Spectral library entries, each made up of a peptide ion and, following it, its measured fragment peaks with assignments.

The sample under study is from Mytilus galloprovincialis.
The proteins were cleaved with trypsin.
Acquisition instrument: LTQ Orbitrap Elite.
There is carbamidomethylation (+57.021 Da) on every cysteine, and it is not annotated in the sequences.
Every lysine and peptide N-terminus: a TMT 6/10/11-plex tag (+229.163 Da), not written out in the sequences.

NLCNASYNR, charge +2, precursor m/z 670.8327
mz[136.075] = 162 = imm(Y) | mz[158.092] = 53 = y1-NH3 | mz[175.118] = 192 = y1 | mz[188.159] = 75
mz[230.170] = 607 = intact tag | mz[253.241] = 919 | mz[255.108] = 36 | mz[255.247] = 51
mz[257.254] = 1000 | mz[259.262] = 68 | mz[259.274] = 952 | mz[261.279] = 59
mz[272.135] = 88 = y2-NH3 | mz[273.211] = 51 | mz[316.218] = 70 = a1 | mz[331.217] = 111
mz[344.212] = 192 = b1 | mz[346.117] = 49 = int(CNA) | mz[349.303] = 50 | mz[359.212] = 77
mz[376.275] = 84 | mz[416.232] = 40 | mz[429.299] = 38 = a2 | mz[444.300] = 54
mz[445.788] = 374 | mz[457.298] = 110 = b2 | mz[551.300] = 53 | mz[579.295] = 56
mz[589.332] = 52 = a3 | mz[610.290] = 39 = y5 | mz[617.324] = 166 = b3 | mz[662.315] = 37 = precursor-NH3++
mz[680.343] = 62 | mz[707.305] = 42 = y6-NH3 | mz[708.335] = 63 | mz[724.334] = 79 = y6
mz[731.370] = 319 = b4 | mz[774.412] = 51 = a5 | mz[802.410] = 90 = b5 | mz[803.402] = 65
mz[808.396] = 41 | mz[861.444] = 38 = a6 | mz[871.422] = 75 = b6-H2O | mz[884.363] = 107 = y7
mz[889.436] = 156 = b6 | mz[937.436] = 59 | mz[965.435] = 74 | mz[982.500] = 61
mz[997.448] = 175 = y8 | mz[1007.425] = 40 | mz[1012.998] = 37 | mz[1094.452] = 49
mz[1111.496] = 136 | mz[1116.623] = 52 | mz[1117.622] = 81 | mz[1120.625] = 67
mz[1144.533] = 34 | mz[1166.512] = 142 | mz[1169.503] = 62 | mz[1182.524] = 140
mz[1183.519] = 797 | mz[1185.539] = 320 | mz[1186.526] = 423 | mz[1321.329] = 35
Match confidence: secure